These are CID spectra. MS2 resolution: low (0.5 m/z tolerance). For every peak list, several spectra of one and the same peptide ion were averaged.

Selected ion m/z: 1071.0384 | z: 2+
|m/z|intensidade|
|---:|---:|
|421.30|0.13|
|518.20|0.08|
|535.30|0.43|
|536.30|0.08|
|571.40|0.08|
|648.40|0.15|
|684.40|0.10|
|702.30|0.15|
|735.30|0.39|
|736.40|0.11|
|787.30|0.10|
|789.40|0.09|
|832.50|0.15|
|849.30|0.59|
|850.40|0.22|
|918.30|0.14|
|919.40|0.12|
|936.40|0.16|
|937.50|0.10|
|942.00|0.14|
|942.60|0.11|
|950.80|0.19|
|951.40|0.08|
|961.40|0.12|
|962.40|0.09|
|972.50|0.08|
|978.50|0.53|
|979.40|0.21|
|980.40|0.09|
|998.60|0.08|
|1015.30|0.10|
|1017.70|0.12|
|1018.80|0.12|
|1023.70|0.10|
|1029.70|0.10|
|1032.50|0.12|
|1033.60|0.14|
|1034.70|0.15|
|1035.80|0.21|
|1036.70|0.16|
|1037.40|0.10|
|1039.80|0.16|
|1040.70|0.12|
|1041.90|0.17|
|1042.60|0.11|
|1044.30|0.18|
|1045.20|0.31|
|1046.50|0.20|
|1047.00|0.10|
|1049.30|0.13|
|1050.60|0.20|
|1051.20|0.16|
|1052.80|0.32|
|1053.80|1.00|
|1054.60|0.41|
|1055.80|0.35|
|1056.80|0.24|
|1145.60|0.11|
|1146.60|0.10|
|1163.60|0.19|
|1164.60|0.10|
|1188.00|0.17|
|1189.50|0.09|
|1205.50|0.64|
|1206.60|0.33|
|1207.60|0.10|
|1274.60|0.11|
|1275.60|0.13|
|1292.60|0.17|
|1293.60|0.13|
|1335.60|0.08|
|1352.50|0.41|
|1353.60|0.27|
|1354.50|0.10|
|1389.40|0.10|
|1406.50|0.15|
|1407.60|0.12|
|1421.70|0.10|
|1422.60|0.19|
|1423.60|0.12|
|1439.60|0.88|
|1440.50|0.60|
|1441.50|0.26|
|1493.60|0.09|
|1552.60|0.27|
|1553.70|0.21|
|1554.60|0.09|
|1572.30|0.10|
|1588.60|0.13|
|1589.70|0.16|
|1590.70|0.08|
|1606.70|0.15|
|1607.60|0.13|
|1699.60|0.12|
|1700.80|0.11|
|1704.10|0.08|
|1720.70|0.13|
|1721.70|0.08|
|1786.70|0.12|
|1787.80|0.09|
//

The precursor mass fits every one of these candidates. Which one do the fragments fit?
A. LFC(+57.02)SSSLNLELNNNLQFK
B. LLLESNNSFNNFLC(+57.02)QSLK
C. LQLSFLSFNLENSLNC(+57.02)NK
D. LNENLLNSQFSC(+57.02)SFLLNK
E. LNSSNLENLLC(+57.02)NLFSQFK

Best fit: C
Matches (b and y ions) = 4 for A, 2 for B, 23 for C, 0 for D and 0 for E.

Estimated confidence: very strong, 99%
Fragment matches: y3 at 421.30, y4-NH3 at 518.20, y4 at 535.30, y4 isotope at 536.30, b5-H2O at 571.40, y5 at 648.40, b6-H2O at 684.40, b6 at 702.30, y6 at 735.30, y6 isotope at 736.40, b7 at 789.40, y7 at 849.30, y7 isotope at 850.40, b8 at 936.40, b8 isotope at 937.50, y8-NH3 at 961.40, y8-NH3 isotope at 962.40, y8 at 978.50, y8 isotope at 979.40, b9-H2O at 1032.50, b9 at 1050.60, b10-H2O at 1145.60, b10 at 1163.60, b10 isotope at 1164.60, y10 at 1205.50, y10 isotope at 1206.60, b11-H2O at 1274.60, b11-NH3 at 1275.60, b11 at 1292.60, b11 isotope at 1293.60, y11-NH3 at 1335.60, y11 at 1352.50, y11 isotope at 1353.60, b12 at 1406.50, b12 isotope at 1407.60, y12-NH3 at 1422.60, y12-NH3 isotope at 1423.60, y12 at 1439.60, y12 isotope at 1440.50, b13 at 1493.60, y13 at 1552.60, y13 isotope at 1553.70, b14-NH3 at 1589.70, b14-NH3 isotope at 1590.70, b14 at 1606.70, b14 isotope at 1607.60, y14 at 1699.60, b15 at 1720.70, b15 isotope at 1721.70, y15 at 1786.70, y15 isotope at 1787.80